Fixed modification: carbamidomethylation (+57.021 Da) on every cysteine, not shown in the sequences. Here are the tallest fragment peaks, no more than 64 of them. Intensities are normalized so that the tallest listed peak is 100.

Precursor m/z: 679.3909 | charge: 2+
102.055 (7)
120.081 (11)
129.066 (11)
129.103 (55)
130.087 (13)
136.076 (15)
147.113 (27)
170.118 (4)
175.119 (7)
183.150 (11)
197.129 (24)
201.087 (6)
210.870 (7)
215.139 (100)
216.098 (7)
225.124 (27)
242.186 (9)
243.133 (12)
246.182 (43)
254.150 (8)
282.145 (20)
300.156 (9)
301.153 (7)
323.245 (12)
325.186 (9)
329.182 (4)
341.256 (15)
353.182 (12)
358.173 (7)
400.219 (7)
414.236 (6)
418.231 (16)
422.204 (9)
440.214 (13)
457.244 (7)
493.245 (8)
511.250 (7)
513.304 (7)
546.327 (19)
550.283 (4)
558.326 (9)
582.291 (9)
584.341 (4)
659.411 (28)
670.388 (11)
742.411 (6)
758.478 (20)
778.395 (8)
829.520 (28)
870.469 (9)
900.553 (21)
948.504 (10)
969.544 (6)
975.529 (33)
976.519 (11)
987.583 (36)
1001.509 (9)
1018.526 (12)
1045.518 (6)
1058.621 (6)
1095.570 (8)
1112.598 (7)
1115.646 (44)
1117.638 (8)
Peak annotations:
y1 147.113
y2 246.182
y4 418.231
y5 546.327
y6 659.411
y7 758.478
y8 829.520
y9 900.553
y10 987.583
y11 1058.621
y12 1115.646
y12²⁺ 558.326
b2 243.133
b3 300.156
b12 1112.598
y1-H2O 129.103
y1-NH3 130.087
y4-H2O 400.219
b2-H2O 225.124
b3-H2O 282.145
b4-H2O 353.182
b5-H2O 440.214
b6-H2O 511.250
b7-H2O 582.291
b12-NH3 1095.570
a1 102.055
a2 215.139
prec-H2O²⁺ 670.388
internal GA 129.066
internal GAS 216.098
internal LK 242.186
internal KGD 301.153
internal IGAS 329.182
internal VLK 341.256
internal LKGD 414.236
Sequences that fit:
1. EIGASAAVLKGDVK (99%)
Mods: none
Explained intensity: 71%
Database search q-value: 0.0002
Species: Clostridioides difficile

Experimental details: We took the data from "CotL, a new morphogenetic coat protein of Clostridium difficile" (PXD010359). organism=Clostridioides difficile 630. The proteins underwent trypsin digestion. Run on Q Exactive HF, fragmented with HCD.